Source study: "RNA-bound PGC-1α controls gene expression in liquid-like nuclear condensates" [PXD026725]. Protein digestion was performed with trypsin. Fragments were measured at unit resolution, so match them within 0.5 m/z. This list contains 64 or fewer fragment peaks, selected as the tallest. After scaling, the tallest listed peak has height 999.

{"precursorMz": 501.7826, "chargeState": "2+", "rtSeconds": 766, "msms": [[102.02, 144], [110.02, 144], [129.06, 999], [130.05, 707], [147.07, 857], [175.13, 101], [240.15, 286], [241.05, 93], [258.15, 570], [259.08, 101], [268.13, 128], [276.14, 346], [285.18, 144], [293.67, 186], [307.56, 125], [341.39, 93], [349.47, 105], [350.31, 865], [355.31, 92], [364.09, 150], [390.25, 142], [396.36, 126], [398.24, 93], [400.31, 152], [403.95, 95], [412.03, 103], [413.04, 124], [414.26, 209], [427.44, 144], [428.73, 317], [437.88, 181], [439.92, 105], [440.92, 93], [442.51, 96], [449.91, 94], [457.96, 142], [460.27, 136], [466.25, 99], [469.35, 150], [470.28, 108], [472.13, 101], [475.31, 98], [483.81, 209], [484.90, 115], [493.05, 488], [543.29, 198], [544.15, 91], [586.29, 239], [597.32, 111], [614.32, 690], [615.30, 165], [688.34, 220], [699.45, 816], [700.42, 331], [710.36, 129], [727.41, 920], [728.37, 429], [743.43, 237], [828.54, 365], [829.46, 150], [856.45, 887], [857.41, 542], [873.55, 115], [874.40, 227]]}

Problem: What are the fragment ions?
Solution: 147.07 y1+ | 276.14 y2+ | 460.27 y4+ | 874.40 y7+ | 437.88 y7++ | 285.18 b2+ | 414.26 b3+ | 543.29 b4+ | 614.32 b5+ | 727.41 b6+ | 856.45 b7+ | 129.06 y1-H2O+ | 258.15 y2-H2O+ | 268.13 b2-NH3+ | 597.32 b5-NH3+ | 710.36 b6-NH3+ | 428.73 b7++ or y7-H2O++ | 493.05 precursor-H2O++ | 544.15 b4+ 13C | 615.30 b5+ 13C | 728.37 b6+ 13C | 857.41 b7+ 13C

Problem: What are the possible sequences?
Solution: KREEAIEK [99%]

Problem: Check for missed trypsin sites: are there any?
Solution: Total missed: 2 (after K1 and R2).

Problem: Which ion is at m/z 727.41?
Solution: It is b6+ at m/z 727.41: the first 6 residues (KREEAI), charge 1+.

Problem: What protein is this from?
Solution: Arginine-glutamic acid dipeptide repeats protein (Rere, Q80TZ9), residues 1154 to 1161.

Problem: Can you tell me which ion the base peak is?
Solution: The identity of the m/z 129.06 peak is y1-H2O+: the last residue (K), charge 1+ after loss of water.